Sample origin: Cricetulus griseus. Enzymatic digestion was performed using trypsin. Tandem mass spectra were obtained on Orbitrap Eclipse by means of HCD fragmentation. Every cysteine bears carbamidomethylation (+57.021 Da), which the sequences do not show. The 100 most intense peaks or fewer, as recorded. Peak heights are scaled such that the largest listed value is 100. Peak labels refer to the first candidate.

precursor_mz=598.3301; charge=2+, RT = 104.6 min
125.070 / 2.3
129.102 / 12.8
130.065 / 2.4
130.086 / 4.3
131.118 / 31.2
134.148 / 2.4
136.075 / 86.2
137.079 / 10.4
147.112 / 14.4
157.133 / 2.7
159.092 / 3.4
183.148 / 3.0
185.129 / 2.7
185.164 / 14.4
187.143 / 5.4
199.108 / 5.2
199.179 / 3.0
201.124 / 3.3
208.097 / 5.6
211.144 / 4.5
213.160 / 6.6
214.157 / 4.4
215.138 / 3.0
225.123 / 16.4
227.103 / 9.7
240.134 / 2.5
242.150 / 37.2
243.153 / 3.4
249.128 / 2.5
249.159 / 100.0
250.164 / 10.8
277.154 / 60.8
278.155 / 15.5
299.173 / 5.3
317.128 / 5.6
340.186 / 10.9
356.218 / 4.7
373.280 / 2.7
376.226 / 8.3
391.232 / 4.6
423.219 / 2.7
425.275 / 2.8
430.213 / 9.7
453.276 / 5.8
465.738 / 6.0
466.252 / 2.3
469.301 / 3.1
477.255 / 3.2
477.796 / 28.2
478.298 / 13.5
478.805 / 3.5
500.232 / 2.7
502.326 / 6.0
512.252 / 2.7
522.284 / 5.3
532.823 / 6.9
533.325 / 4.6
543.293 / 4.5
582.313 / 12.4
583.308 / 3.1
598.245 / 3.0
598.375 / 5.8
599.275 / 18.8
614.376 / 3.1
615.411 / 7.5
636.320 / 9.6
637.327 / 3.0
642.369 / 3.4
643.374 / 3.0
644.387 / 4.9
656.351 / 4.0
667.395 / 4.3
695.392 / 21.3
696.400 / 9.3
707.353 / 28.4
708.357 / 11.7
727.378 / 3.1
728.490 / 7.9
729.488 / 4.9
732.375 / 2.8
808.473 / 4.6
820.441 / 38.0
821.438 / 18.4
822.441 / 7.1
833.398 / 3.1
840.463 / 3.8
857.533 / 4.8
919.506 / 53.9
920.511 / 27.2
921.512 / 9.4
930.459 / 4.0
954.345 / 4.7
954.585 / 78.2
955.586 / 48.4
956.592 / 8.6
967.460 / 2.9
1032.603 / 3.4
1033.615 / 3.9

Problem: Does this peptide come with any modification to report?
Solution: No reportable modification.

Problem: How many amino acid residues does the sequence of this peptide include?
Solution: 10 residues long.

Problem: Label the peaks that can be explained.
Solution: 147.112 -> y1; 391.232 -> y3; 522.284 -> y4; 636.320 -> y5; 707.353 -> y6; 820.441 -> y7; 919.506 -> y8; 1032.603 -> y9; 277.154 -> b2; 376.226 -> b3; 129.102 -> y1-H2O; 130.086 -> y1-NH3; 249.159 -> a2; 157.133 -> internal LA-CO; 185.129 -> internal LA; 185.164 -> internal LV-CO; 213.160 -> internal LV; 299.173 -> internal LAN; 317.128 -> internal ANM; 430.213 -> internal LANM; 136.075 -> Y immonium; 137.079 -> Y immonium iso1; 250.164 -> a2 iso1; 278.155 -> b2 iso1; 637.327 -> y5 iso1; 708.357 -> y6 iso1; 821.438 -> y7 iso1; 822.441 -> y7 iso2; 920.511 -> y8 iso1; 921.512 -> y8 iso2; 1033.615 -> y9 iso1

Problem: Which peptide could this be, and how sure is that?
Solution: YLVLANMLMK - 99%
Likely interfering peptide: IQPEILELIK, 2+, precursor 598.37. Ions: 242.150 -> b2; 373.280 -> y3; 502.326 -> y4; 615.411 -> y5; 728.490 -> y6; 857.533 -> y7; 954.585 -> y8